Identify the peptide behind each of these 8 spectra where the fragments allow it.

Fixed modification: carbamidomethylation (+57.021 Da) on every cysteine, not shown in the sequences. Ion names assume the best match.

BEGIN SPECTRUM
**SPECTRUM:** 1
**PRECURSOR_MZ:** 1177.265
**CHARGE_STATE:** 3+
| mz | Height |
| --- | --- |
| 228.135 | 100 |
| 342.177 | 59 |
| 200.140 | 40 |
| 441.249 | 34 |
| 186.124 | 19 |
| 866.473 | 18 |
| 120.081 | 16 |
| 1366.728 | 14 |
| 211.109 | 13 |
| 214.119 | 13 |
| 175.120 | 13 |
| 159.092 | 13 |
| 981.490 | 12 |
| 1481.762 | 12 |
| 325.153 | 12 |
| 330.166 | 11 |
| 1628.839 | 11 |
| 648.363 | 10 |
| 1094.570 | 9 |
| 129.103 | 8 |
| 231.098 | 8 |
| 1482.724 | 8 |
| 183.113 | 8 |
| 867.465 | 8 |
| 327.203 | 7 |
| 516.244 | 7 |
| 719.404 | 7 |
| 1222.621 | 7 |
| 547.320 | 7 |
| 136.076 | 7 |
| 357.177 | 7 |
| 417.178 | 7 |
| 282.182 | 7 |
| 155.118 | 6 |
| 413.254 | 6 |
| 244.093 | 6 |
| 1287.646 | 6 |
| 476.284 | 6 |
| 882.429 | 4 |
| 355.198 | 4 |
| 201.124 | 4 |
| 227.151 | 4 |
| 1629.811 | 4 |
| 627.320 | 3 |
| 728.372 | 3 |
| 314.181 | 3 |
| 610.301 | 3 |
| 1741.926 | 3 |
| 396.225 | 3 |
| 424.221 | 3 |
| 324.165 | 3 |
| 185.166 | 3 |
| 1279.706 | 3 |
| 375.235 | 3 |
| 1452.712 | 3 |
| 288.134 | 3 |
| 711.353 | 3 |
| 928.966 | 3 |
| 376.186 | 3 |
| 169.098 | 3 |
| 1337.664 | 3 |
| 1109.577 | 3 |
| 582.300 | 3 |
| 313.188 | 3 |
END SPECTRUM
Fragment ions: immonium F = 120.081, immonium W = 159.092, y1 = 175.120, int(SI-H2O) = 183.113, int(GK) = 186.124, a2 = 200.140, int(SI) = 201.124, b2-NH3 = 211.109, int(NV) = 214.119, b2 = 228.135, int(TE) = 231.098, int(QD) = 244.093, int(WT) = 288.134, a3 = 314.181, b3-H2O = 324.165, b3-NH3 = 325.153, int(LNV) = 327.203, int(TEV) = 330.166, b3 = 342.177, int(IQD) = 357.177, y3 = 375.235, int(FLD) = 376.186, a4 = 413.254, int(WTE) = 417.178, b4-NH3 = 424.221, b4 = 441.249, y4 = 476.284, int(VWTE) = 516.244, y5 = 547.320, b5-NH3 = 610.301, b5 = 627.320, y6 = 648.363, b6-NH3 = 711.353, y7 = 719.404, b6 = 728.372, y8 = 866.473, y17²⁺ = 928.966, y9 = 981.490, y10 = 1094.570, y20²⁺ = 1109.577, y22-NH3²⁺ = 1222.621, y12 = 1279.706, y23²⁺ = 1287.646, y13 = 1366.728, y14 = 1481.762, y15 = 1628.839, y16 = 1741.926
Sequences that fit:
  NLNVWTEVIQDTFLDLFDSGKLDFATATSIR: 99%
Modifications: none
Molecular formula: C160H245N39O51
Theoretical neutral mass: 3528.7777 Da
Source protein: Acetyl-CoA hydrolase (acu-8, P15937)
Position in protein: 299-329
Stretches of unproven order: N1-L2, E7-V8, I9-D11, T12-L14, G20-K21, S29-I30

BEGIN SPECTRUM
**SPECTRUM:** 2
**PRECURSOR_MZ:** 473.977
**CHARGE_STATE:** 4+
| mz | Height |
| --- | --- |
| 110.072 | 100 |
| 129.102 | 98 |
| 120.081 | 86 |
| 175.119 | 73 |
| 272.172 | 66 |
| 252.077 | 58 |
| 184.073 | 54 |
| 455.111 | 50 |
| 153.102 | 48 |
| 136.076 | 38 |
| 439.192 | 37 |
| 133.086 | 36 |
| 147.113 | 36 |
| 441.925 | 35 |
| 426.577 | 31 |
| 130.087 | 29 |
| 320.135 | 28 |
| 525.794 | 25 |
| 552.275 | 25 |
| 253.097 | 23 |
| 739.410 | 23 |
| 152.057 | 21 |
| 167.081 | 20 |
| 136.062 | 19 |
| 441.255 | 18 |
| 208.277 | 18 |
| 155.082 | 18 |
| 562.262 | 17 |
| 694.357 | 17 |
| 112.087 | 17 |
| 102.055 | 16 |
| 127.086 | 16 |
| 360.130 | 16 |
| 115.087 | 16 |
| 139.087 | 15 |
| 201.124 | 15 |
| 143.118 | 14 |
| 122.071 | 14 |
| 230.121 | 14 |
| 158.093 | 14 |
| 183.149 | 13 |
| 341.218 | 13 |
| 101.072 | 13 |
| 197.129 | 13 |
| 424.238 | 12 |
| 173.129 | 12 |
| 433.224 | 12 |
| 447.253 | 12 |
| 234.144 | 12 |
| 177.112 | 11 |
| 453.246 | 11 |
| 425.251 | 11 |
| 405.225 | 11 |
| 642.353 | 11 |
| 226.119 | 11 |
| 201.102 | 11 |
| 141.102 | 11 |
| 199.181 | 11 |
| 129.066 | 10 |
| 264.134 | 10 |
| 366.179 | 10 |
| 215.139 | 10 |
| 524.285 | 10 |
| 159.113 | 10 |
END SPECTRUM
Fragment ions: immonium H = 110.072, y1-H2O = 129.102, y1-NH3 = 130.087, y1 = 147.113, a2 = 159.113, y2 = 234.144, b4 = 439.192, y9-H3PO4²⁺ = 453.246, a5 = 524.285, b5 = 552.275, y6 = 642.353, y7 = 739.410
Sequences that fit:
  SVHDLPGPSS[Phospho]PPGLTHSK: 80%
  SVHDLPGPS[Phospho]SPPGLTHSK: 5%
Source protein: Rab-GAP TBC domain-containing protein (NCU02211, Q7S461)
Position in protein: 7-24

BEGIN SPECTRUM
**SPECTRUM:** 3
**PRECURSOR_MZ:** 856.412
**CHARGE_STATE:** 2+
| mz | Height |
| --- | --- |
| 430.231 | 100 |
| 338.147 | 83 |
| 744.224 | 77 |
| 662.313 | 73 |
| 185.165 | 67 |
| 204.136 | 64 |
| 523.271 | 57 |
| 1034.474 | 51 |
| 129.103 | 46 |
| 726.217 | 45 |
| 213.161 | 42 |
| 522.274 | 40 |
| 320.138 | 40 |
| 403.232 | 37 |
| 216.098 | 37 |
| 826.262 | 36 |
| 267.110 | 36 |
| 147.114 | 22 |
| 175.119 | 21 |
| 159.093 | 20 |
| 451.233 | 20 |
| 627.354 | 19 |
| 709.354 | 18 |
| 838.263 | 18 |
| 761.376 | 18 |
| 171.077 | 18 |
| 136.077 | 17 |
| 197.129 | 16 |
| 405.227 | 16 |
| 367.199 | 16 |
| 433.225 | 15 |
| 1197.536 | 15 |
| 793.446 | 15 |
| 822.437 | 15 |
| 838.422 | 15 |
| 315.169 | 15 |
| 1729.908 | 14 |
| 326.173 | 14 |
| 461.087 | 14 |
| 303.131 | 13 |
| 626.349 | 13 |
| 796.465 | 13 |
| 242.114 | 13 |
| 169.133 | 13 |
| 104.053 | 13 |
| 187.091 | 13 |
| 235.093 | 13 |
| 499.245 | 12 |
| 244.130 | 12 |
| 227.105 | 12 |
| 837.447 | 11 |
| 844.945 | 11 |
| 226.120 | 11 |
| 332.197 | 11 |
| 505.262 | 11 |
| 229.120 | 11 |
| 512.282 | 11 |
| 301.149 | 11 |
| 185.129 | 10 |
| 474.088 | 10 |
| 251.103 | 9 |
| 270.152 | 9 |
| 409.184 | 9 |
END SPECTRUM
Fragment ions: y1-H2O = 129.103, immonium Y = 136.077, y1 = 147.114, a2 = 185.165, y2 = 204.136, b2 = 213.161, int(VGS-H2O) = 226.120, int(VGS) = 244.130, int(SQS) = 303.131, y3-NH3 = 315.169, y3 = 332.197, y4 = 403.232, y7 = 662.313, y8 = 761.376, y11 = 1034.474, y12 = 1197.536
Sequences that fit:
  VLSQSYGSEVGSDAQGK: 99%
Modifications: none
Molecular formula: C71H114N20O29
Theoretical neutral mass: 1710.8061 Da
Source protein: Polarized growth protein Boi2 (NCU06648, Q7S7I3)
Position in protein: 298-314
Stretches of unproven order: V1-L2, S3-S5, G7-E9, G11-D13

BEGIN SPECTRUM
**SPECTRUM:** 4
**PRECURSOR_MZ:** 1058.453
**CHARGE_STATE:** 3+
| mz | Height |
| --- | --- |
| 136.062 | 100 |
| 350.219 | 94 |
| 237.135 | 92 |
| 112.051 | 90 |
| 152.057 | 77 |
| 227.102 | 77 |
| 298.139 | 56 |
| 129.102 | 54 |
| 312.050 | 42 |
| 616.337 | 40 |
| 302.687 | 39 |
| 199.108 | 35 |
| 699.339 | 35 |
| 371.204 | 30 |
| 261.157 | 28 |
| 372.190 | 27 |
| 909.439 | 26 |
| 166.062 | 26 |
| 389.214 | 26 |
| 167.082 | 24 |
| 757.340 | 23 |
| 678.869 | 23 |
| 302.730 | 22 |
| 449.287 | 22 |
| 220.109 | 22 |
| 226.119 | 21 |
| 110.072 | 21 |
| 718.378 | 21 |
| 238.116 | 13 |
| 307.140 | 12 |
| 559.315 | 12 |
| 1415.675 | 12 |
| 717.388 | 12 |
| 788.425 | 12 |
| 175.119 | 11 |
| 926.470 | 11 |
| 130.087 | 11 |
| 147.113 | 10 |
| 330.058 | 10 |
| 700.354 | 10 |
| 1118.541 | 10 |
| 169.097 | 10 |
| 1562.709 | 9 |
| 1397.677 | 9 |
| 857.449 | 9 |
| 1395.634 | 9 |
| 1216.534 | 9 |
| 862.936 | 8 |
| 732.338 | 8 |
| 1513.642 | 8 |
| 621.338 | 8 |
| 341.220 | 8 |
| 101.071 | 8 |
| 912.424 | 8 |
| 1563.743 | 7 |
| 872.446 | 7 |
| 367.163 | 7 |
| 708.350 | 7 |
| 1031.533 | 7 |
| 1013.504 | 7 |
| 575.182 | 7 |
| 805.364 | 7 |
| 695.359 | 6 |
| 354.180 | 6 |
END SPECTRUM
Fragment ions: immonium Q = 101.071, immonium H = 110.072, y1-H2O = 129.102, y1-NH3 = 130.087, y1 = 147.113, b2 = 237.135, y2 = 261.157, int(APE) = 298.139, b3 = 350.219, y3-H2O = 371.204, y3-NH3 = 372.190, y3 = 389.214, b4 = 449.287, y5 = 559.315, y6 = 616.337, b6 = 621.338, y7-NH3 = 700.354, y15-H3PO4²⁺ = 708.350, y7 = 717.388, y15²⁺ = 757.340, y8 = 788.425, y9-H3PO4 = 857.449, b9 = 909.439, y12-H3PO4 = 1118.541, y12 = 1216.534, y15-H3PO4 = 1415.675, y15 = 1513.642, b17-H3PO4 = 1562.709
Sequences that fit:
  VHLVGDSNSNSGSAS[Phospho]PAPEASSSS[Phospho]ATGGIQNK: 25%
  VHLVGDSNSNSGSAS[Phospho]PAPEAS[Phospho]SSSATGGIQNK: 15%
  VHLVGDSNSNSGSAS[Phospho]PAPEASS[Phospho]SSATGGIQNK: 10%
  VHLVGDSNSNSGSAS[Phospho]PAPEASSS[Phospho]SATGGIQNK: 10%
  none of these: 40%

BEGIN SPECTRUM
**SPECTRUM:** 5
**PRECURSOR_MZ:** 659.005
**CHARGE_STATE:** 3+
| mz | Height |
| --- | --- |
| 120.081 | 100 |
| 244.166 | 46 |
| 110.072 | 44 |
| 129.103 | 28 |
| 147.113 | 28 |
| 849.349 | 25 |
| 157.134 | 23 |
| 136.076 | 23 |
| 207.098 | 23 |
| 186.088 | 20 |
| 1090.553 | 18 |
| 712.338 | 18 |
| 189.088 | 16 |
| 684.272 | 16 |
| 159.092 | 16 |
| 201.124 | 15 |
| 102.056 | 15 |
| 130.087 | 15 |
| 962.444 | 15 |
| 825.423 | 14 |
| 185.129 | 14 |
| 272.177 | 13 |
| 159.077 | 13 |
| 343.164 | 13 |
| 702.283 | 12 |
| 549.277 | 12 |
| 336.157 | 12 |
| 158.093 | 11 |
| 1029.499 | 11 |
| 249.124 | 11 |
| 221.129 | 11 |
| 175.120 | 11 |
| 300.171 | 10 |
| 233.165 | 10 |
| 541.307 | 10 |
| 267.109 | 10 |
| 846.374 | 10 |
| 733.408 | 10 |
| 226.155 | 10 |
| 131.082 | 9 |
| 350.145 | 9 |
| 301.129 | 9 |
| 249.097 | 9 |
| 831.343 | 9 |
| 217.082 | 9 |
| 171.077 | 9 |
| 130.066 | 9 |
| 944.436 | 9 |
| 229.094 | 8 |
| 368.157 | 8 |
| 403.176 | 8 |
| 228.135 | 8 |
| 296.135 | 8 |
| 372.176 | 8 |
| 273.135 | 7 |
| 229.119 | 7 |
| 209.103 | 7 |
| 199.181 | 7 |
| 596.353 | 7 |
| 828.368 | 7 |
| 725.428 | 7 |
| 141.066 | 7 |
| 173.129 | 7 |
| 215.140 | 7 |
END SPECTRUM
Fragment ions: immonium H = 110.072, y1-H2O = 129.103, y1-NH3 = 130.087, immonium Y = 136.076, y1 = 147.113, a2 = 157.134, b2 = 185.129, y5 = 541.307, y7 = 725.428, y10 = 1090.553
Sequences that fit:
  LANASSLDISYDAISHAVK: 90%
Modifications: none
Molecular formula: C86H139N23O30
Theoretical neutral mass: 1974.0058 Da
Source protein: Protein pbn1 (pbn1, Q7RYM7)
Position in protein: 172-190
Stretches of unproven order: L1-A2, N3-I9, S10-D12, A13-I14, S15-V18

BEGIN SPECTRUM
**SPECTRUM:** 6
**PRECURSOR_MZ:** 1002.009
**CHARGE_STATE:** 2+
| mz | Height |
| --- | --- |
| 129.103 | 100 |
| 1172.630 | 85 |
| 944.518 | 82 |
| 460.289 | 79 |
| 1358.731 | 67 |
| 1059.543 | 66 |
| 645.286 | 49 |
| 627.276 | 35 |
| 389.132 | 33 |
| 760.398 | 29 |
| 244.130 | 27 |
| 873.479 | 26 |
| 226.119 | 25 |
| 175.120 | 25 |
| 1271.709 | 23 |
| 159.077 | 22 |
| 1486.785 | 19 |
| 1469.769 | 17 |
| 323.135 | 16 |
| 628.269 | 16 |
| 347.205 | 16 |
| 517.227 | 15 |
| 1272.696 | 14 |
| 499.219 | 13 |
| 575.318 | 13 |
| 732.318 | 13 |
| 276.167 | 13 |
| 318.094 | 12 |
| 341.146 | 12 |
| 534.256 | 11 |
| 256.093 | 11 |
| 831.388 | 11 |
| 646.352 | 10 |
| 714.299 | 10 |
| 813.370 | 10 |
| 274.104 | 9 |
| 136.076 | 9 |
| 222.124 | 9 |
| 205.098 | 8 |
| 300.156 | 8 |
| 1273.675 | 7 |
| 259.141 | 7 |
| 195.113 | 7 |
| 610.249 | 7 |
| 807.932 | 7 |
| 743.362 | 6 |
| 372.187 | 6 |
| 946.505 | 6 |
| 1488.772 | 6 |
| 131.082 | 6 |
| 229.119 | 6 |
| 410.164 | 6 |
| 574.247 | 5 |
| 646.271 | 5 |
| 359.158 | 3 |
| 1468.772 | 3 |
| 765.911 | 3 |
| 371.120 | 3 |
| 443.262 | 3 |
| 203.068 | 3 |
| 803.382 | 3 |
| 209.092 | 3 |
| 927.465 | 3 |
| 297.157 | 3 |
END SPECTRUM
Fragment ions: a2 = 131.082, b2 = 159.077, y1 = 175.120, int(SD) = 203.068, int(LD) = 229.119, int(DK) = 244.130, b3-H2O = 256.093, y2-NH3 = 259.141, b3 = 274.104, y2 = 276.167, int(LDA) = 300.156, int(SDD) = 318.094, y3 = 347.205, int(DDK) = 359.158, b4-H2O = 371.120, int(DKQ) = 372.187, b4 = 389.132, y4-NH3 = 443.262, y4 = 460.289, b5-H2O = 499.219, b5 = 517.227, y5 = 575.318, b6-H2O = 627.276, b6 = 645.286, y6 = 646.352, b7 = 732.318, y7 = 760.398, b8-H2O = 813.370, b8 = 831.388, y8 = 873.479, y9 = 944.518, y10 = 1059.543, y11 = 1172.630, y12 = 1271.709, y13 = 1358.731, y14-H2O = 1468.772, y14-NH3 = 1469.769, y14 = 1486.785
Sequences that fit:
  ASDDKQSVLDALNADLATR: 99%
Modifications: none
Molecular formula: C82H139N25O33
Theoretical neutral mass: 2001.9967 Da
Source protein: Multisynthetase complex auxiliary component p43 (NCU06307, Q7SAC3)
Position in protein: 29-47
Stretches of unproven order: A1-S2

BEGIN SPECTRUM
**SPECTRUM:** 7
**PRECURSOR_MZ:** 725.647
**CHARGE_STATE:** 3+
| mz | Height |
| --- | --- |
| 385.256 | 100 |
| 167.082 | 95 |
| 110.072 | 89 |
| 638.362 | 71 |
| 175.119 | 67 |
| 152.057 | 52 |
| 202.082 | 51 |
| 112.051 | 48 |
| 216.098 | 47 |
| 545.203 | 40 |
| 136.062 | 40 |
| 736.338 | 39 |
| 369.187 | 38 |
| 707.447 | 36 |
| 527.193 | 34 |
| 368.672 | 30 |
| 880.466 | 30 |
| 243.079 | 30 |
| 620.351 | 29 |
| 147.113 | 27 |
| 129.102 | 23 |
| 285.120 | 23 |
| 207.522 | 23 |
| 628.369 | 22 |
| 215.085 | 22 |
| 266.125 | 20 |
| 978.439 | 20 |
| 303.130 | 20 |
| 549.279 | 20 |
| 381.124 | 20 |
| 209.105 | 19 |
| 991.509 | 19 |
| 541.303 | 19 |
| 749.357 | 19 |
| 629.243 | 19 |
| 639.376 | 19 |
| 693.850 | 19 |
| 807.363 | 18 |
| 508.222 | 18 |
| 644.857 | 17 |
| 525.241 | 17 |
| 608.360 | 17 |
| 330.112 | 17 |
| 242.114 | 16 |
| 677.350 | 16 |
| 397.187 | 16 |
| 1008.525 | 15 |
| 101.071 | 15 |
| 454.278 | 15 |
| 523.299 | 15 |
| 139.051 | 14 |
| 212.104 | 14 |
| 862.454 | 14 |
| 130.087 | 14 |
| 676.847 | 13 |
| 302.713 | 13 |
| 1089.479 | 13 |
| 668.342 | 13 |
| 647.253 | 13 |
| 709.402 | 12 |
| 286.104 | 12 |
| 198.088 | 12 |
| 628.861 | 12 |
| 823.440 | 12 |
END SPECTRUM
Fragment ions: immonium Q = 101.071, immonium H = 110.072, y1 = 175.119, int(NT-H2O) = 198.088, int(SN) = 202.082, int(AH) = 209.105, a2 = 215.085, int(NT) = 216.098, b2 = 243.079, int(HQ) = 266.125, int(SNT-H2O) = 285.120, int(SNT) = 303.130, b3 = 330.112, y6²⁺ = 368.672, y3 = 385.256, y4-H3PO4 = 454.278, b5-H2O = 527.193, y5-H3PO4 = 541.303, b5 = 545.203, y6-H3PO4 = 638.362, y7-H3PO4 = 709.402, y6 = 736.338, y8-H3PO4 = 823.440, y9-H3PO4 = 880.466, y9 = 978.439, y10-H3PO4 = 1008.525, y10-NH3 = 1089.479
Sequences that fit:
  [Gln->pyro-Glu]-QMSNTQSTAHQGNAPSS[Phospho]PLR: 98%
Modifications: cyclisation to pyroglutamate on the N-terminus and phosphorylation on S17
Molecular formula: C84H136N29O35PS
Theoretical neutral mass: 2173.9212 Da
Source protein: DNA replication licensing factor MCM4 (NCU02539, Q7SHS5)
Position in protein: 66-85
Stretches of unproven order: Q1-M2, N4-T5, Q6-Q11, G12-A14, P15-S17, P18-L19

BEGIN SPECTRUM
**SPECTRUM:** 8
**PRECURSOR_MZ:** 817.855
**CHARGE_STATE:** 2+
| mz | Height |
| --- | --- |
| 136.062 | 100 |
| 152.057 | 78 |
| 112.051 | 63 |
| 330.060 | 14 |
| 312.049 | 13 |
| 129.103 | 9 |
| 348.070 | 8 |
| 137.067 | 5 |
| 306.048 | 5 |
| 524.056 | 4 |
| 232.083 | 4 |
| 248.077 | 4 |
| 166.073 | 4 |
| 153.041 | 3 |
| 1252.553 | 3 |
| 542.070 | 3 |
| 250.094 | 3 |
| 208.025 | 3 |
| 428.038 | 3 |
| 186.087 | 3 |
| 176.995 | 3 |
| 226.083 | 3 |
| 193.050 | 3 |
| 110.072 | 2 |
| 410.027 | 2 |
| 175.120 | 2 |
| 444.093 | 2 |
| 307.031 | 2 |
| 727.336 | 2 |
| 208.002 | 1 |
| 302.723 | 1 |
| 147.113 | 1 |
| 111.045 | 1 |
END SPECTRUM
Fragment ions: y1-H2O = 129.103, y1 = 147.113, y7 = 727.336
Sequences that fit:
  S[Phospho]KPSNSNLGYESSGK: 30%
  SKPSNS[Phospho]NLGYESSGK: 10%
  SKPS[Phospho]NSNLGYESSGK: 10%
  none of these: 50%

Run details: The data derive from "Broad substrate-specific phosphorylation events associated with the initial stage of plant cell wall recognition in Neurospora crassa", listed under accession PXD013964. This one is from Neurospora crassa. The study asks how Neurospora crassa changes protein phosphorylation in the first minutes after sensing plant cell wall-related sugars. Sucrose-grown wild-type mycelium was starved briefly, then shifted for 2 min to D-galacturonic acid plus L-rhamnose, D-glucose, D-xylose, cellobiose or glucomannodextrins, or kept for 1 h without carbon, with 4 biological replicates. Global proteome and IMAC-enriched phosphoproteome were measured label-free. The sample was digested using trypsin. Spectra were acquired on Q Exactive.